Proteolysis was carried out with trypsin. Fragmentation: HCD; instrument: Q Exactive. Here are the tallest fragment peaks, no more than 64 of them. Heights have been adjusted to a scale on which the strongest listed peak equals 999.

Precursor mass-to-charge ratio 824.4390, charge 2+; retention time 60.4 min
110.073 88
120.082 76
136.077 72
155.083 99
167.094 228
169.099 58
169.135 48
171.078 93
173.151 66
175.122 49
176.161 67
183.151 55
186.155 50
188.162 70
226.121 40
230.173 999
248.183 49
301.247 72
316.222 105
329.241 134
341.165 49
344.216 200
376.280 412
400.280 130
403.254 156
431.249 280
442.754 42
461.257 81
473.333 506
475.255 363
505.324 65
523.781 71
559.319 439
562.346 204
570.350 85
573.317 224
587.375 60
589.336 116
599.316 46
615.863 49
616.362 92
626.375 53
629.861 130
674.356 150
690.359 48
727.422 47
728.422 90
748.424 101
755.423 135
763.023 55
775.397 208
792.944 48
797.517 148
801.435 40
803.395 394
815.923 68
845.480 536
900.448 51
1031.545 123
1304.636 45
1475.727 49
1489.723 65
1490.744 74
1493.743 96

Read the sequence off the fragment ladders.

The 2+ precursor ion, m/z 824.4390, has neutral mass 1646.863 Da.

y series (read from the C-terminus; start 19.018, water plus a proton):
y1 376.280: +357.262 = K(+229.16)
y2 505.324: +129.044 = E
y3 562.346: +57.022 = G
y4 748.424: +186.078 = W
y5 845.480: +97.056 = P
y? 1031.545: +186.065 = perhaps W, or A + D, or E + G (order unknown)
What remains between the final y ion and the whole peptide (MH+)? 616.33 = a gap that this step does not resolve

b ladder, read from the N-terminal end, beginning with a proton (1.007):
b1 344.216: +343.209 = N with the terminal +229.16
b2 431.249: +87.033 = S
b4 674.356: +243.107 = perhaps G + W (order unknown)
b5 803.395: +129.039 = E
b6 900.448: +97.053 = P

Given the precursor mass, the b ion at 431.249 and the y ion at 1031.545 break bonds that are 186.08 apart: W
Given the precursor mass, the b ion at 674.356 and the y ion at 1031.545 break bonds that are 57.02 apart: G

Peptide match [+229.1629]-NSWGEPWGEK[+229.1629]; calc. mass 1646.846 Da.

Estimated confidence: high
Peak labels: 376.28 (y1); 505.32 (y2); 562.35 (y3); 748.42 (y4); 845.48 (y5); 1031.55 (y7); 344.22 (b1); 431.25 (b2); 674.36 (b4); 803.40 (b5); 900.45 (b6); 599.32 (b3-H2O); 316.22 (a1); 403.25 (a2); 589.34 (a3); 775.40 (a5); 815.92 (precursor-NH3++); 341.17 (int. PWG); 230.17 (whole tag)